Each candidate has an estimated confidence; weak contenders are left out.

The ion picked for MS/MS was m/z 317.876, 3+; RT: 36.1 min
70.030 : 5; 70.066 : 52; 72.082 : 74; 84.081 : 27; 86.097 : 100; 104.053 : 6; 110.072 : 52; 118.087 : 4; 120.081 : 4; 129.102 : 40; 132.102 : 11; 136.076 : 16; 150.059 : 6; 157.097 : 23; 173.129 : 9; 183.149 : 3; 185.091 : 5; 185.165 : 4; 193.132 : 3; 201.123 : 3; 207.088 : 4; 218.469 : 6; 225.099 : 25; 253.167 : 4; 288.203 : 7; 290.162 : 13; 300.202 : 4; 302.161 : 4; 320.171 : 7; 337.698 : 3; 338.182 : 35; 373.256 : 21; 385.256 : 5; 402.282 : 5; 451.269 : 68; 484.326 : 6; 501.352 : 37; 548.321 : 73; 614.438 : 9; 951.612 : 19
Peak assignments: 72.082 = immonium V; 84.081 = immonium K-17; 86.097 = immonium L/I; 110.072 = immonium H; 118.087 = y1; 173.129 = internal SL-28; 201.123 = internal SL; 207.088 = b2-18; 225.099 = b2; 320.171 = b3-18; 338.182 = b3; 373.256 = y3; 451.269 = b4; 484.326 = y4-17; 501.352 = y4; 614.438 = y5; 951.612 = p
ID: HSLLKRVV, 0.99
PTMs: none; Explained intensity: 62%; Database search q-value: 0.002; Protein match: Protein virilizer homolog (VIRMA, Q69YN4); Position in protein: 1376-1383; Taxon: Homo sapiens; Precursor neutral mass: 950.606 Da; Residues the ladder does not order: H1-S2, R6-V7

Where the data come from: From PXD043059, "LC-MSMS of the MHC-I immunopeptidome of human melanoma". The biological source of the sample is Homo sapiens. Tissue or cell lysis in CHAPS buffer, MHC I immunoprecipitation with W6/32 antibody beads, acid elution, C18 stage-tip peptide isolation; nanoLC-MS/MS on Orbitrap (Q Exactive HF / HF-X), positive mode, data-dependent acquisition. Conditions of this sample: extract: MHC class I immunoprecipitated peptides. Measurement was carried out with no protease digestion.